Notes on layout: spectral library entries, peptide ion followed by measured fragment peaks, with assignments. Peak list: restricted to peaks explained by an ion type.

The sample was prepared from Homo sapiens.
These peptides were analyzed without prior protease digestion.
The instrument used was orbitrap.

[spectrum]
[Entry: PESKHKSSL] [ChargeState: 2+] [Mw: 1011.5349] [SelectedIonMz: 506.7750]
Ion m/z | Relative intensity | assignment
84.045 | 2 | imm E-H2O
84.082 | 7 | imm K-NH3
86.097 | 4 | imm L/I
110.071 | 6 | imm H
132.101 | 2 | y1+
199.107 | 20 | a2+
219.134 | 2 | y2+
227.103 | 14 | b2+
314.135 | 3 | b3+
354.194 | 2 | b6++
434.261 | 8 | y4+
441.224 | 6 | b8++
449.247 | 2 | y8-H2O++
458.245 | 2 | y8++
497.770 | 9 | prec-H2O++
561.277 | 7 | b5-H2O+
571.319 | 10 | y5+
707.386 | 3 | b6+
786.444 | 22 | y7+
915.481 | 7 | y8+
1012.543 | 100 | prec+
How sure: 0.99

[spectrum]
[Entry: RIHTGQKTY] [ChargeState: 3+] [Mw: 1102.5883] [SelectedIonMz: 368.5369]
Ion m/z | Relative intensity | assignment
84.044 | 12 | imm Q-NH3
84.081 | 95 | imm K-NH3
86.097 | 17 | imm L/I
101.071 | 12 | imm Q
110.072 | 60 | imm H
136.075 | 100 | imm Y
182.081 | 44 | y1+
204.129 | 20 | b3++
242.197 | 14 | a2+
270.192 | 24 | b2+
283.128 | 9 | y2+
347.197 | 18 | b6++
379.256 | 48 | a3+
407.251 | 37 | b3+
565.319 | 10 | b5+
665.379 | 9 | a6+
675.367 | 8 | b6-H2O+
693.377 | 26 | b6+
803.458 | 28 | b7-H2O+
922.520 | 17 | b8+
How sure: 0.99

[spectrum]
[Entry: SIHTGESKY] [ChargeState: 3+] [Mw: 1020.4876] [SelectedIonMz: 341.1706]
Ion m/z | Relative intensity | assignment
74.061 | 26 | imm T
84.045 | 30 | imm E-H2O
84.081 | 41 | imm K-NH3
86.097 | 47 | imm L/I
102.055 | 27 | imm E
110.072 | 78 | imm H
136.076 | 100 | imm Y
173.128 | 92 | a2+
182.081 | 42 | y1+
198.124 | 12 | int. SK-H2O
216.134 | 52 | int. SK
223.155 | 11 | int. IH-CO
239.114 | 18 | int. HT
251.150 | 59 | int. IH
310.176 | 17 | y2+
320.172 | 14 | b3-H2O+
338.182 | 13 | b3+
397.209 | 30 | y3+
425.180 | 10 | int. HTGE
478.242 | 10 | b5-H2O+
508.241 | 9 | y4-H2O+
583.270 | 12 | y5+
666.307 | 11 | y6-H2O+
684.320 | 30 | y6+
803.368 | 58 | y7-H2O+
821.378 | 43 | y7+
916.448 | 25 | y8-H2O+
934.462 | 11 | y8+
How sure: 0.99